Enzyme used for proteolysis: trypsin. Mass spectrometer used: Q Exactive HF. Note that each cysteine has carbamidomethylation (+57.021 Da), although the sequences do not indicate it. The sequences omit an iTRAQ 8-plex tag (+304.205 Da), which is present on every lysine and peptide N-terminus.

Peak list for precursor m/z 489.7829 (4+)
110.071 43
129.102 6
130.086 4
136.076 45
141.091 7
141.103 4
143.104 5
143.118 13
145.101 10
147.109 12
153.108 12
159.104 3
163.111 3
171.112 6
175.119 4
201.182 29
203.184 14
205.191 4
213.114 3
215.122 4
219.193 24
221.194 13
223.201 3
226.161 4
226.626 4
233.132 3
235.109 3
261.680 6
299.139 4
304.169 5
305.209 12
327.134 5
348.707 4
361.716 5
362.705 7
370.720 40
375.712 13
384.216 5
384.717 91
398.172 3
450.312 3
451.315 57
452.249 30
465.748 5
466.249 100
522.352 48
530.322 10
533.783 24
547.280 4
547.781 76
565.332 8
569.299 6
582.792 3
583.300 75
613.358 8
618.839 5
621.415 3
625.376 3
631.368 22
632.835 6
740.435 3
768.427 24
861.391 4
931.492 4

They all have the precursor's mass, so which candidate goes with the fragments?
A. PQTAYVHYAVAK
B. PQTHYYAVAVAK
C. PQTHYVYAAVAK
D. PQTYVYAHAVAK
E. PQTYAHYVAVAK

PQTHYYAVAVAK, listed as B. Totals of matched b and y ions: 8 for A, 14 for B, 12 for C, 8 for D and 9 for E.

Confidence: firm
Fragment annotation:
466.249 → b5++
384.717 → b4++
547.781 → b6++
583.300 → b7++
451.315 → y1
522.352 → y2
136.076 → Y immonium
110.071 → H immonium
768.427 → b4
631.368 → b3
375.712 → b4-H2O++
143.118 → int(AV-CO)
305.209 → cleaved tag
530.322 → b2
613.358 → b3-H2O
171.112 → int(AV)
261.680 → y2++
632.835 → b8++
327.134 → int(YY)
226.161 → y1++
299.139 → int(YY-CO)
931.492 → b5
740.435 → a4
398.172 → int(YYA)
621.415 → y3
235.109 → int(YA)